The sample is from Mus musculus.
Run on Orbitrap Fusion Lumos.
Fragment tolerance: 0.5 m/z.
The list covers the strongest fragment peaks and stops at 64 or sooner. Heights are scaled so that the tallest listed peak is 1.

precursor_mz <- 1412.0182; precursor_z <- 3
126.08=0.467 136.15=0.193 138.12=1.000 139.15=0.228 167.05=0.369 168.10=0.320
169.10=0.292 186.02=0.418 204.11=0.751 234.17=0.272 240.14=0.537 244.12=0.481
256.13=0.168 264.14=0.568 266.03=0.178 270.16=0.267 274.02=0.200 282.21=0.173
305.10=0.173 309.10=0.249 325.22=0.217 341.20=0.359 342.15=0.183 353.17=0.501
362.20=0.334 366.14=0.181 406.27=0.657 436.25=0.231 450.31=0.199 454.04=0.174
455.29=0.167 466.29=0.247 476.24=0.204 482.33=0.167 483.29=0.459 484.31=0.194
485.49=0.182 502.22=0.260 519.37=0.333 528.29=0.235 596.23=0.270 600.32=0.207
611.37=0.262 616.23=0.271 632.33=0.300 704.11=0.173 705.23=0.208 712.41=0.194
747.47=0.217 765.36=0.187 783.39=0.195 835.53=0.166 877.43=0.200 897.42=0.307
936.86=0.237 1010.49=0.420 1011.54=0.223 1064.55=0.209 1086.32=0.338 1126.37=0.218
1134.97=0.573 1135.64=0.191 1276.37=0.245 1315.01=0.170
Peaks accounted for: nothing assigned
Assignment: unknown